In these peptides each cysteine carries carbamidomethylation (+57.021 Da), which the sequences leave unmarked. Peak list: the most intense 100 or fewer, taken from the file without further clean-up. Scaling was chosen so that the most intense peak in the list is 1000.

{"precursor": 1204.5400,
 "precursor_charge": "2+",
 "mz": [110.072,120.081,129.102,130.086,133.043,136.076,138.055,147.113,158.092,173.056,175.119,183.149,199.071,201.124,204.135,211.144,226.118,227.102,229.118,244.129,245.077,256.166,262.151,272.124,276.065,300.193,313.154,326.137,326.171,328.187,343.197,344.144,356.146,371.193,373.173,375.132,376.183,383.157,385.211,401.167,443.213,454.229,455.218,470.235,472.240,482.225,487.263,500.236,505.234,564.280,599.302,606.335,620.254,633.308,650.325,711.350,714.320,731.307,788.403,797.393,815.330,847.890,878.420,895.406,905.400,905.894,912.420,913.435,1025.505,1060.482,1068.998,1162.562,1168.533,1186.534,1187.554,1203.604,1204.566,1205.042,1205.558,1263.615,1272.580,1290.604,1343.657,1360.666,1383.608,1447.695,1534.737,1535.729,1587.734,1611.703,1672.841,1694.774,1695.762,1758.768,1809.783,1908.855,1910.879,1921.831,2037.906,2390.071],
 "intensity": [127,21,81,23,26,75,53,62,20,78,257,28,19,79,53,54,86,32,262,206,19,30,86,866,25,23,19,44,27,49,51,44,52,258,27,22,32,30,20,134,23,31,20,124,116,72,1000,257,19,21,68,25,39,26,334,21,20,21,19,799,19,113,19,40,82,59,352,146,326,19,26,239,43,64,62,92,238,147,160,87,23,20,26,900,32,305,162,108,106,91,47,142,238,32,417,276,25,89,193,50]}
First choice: DGVVEVDCSSPTHLDFYPQSR [0.99]
Monoisotopic mass: 2407.0750 Da; Mass error: -4.0 ppm; Share of listed intensity explained: 80%; Cleavages seen: 18 of 20; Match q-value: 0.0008; Protein: Rho guanine nucleotide exchange factor 2 isoform X2 (LOC118279249, A0A9R0EYY2); Location: 112-132; Species: Spodoptera frugiperda
Marked peaks:
175.119: y(1)
262.151: y(2)
487.263: y(4)
650.325: y(5)
797.393: y(6)
912.420: y(7)
1025.505: y(8)
1162.562: y(9)
1263.615: y(10)
1360.666: y(11)
1447.695: y(12)
1534.737: y(13)
1694.774: y(14)
847.890: y(14)^2
1809.783: y(15)
905.400: y(15)^2
1908.855: y(16)
2037.906: y(17)
1068.998: y(18)^2
173.056: b(2)
272.124: b(3)
371.193: b(4)
500.236: b(5)
599.302: b(6)
714.320: b(7)
1611.703: b(15)
1758.768: b(16)
1921.831: b(17)
158.092: y(1)-NH3
470.235: y(4)-NH3
633.308: y(5)-NH3
895.406: y(7)-NH3
1343.657: y(11)-NH3
1060.482: y(18)-NH3^2
482.225: b(5)-H2O
244.129: a(3)
343.197: a(4)
472.240: a(5)
201.124: int. VE-CO
226.118: int. PQ
229.118: int. VE
256.166: int. GVV
276.065: int. DC
326.137: int. EVD-H2O
328.187: int. VVE
344.144: int. EVD
373.173: int. SSPT
375.132: int. VDC
385.211: int. GVVE
443.213: int. VEVD
564.280: int. PTHLD
711.350: int. PTHLDF
110.072: imm. H
120.081: imm. F
133.043: imm. C(cam)
136.076: imm. Y
905.894: y(15)^2 iso1
1535.729: y(13) iso1

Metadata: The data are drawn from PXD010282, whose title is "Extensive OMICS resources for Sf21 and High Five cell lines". Species listed for the study: Spodoptera frugiperda and Trichoplusia ni. Conditions of this sample: strain: Sf21; material: cells; extract: tryptic peptides, high pH reversed-phase prefractionated; method: MaxQuant Andromeda peak list, HCD FTMS. Proteins were subjected to digestion with trypsin. Fragment peaks have been charge-reduced to 1+ wherever their charge could be determined.